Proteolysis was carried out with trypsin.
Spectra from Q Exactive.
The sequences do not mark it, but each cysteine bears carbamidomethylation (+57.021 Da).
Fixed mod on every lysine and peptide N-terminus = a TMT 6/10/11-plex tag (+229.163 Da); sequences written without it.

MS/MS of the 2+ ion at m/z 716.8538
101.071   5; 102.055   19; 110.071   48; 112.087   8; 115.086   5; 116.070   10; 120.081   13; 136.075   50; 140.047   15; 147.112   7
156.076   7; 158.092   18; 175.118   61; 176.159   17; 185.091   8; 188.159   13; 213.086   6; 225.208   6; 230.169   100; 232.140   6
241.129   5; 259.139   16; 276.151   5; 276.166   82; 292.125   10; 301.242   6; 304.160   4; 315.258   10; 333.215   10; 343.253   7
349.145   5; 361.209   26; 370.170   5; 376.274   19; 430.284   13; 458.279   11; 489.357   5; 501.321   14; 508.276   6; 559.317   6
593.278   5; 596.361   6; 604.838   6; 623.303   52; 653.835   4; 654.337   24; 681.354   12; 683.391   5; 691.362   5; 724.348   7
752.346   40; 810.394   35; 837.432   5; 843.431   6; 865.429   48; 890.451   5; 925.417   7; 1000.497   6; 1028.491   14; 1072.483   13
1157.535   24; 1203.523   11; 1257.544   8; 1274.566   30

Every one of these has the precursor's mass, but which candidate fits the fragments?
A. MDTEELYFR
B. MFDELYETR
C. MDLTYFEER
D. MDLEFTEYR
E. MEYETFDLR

B

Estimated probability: 99%
Annotation:
  175.118 y1
  276.166 y2
  681.354 y5
  810.394 y6
  925.417 y7
  1072.483 y8
  361.209 b1
  508.276 b2
  623.303 b3
  752.346 b4
  865.429 b5
  1028.491 b6
  1157.535 b7
  158.092 y1-NH3
  259.139 y2-NH3
  333.215 a1
  724.348 a4
  837.432 a5
  1000.497 a6
  102.055 imm(E)
  112.087 imm(R-NH3)
  120.081 imm(F)
  136.075 imm(Y)
  230.169 cleaved tag